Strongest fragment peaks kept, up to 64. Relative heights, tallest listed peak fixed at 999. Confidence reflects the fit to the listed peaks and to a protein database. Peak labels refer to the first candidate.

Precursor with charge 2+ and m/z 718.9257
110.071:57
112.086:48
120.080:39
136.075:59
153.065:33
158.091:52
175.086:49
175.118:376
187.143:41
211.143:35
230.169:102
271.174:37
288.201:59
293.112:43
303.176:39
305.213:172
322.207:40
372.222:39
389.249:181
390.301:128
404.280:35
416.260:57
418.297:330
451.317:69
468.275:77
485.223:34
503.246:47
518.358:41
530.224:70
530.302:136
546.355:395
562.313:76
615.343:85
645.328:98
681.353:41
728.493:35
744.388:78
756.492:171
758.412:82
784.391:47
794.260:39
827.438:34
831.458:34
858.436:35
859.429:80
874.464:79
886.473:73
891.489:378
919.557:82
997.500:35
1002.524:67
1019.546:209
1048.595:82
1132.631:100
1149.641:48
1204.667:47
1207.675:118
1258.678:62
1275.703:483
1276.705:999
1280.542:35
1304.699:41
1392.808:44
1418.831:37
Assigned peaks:
175.12 y1+ +R
288.20 y2+ +L
389.25 y3+ +T
681.35 y5+ +YE
891.49 y7+ +PL
1019.55 y8+ +Q
418.30 b1+ +[TMTpro]-L
546.36 b2+ +Q
756.49 b4+ +PL
919.56 b5+ +Y
1048.60 b6+ +E
1149.64 b7+ +T
158.09 y1-NH3+
271.17 y2-NH3+
372.22 y3-NH3+
874.46 y7-NH3+
1002.52 y8-NH3+
390.30 a1+
518.36 a2+
728.49 a4+
211.14 internal PL
293.11 internal YE
503.25 internal PLYE
112.09 immonium R-NH3
136.08 immonium Y
305.21 intact tag
Best hit: [TMTpro]-LQPLYETLR (prob. 99%)
Chemical formula: C60[13C]7H110N14[15N]2O18
Calculated mass: 1435.8360 Da
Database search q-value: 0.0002

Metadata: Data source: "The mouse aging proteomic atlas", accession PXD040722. Sample origin: Mus musculus. Conditions of this sample: strain: C57BL/6J; genotype: wild type; mixed in run: ages 6, 15, 24 and 30 months. Protease for the digest: trypsin. Mass spectrometer used: Orbitrap Fusion Lumos.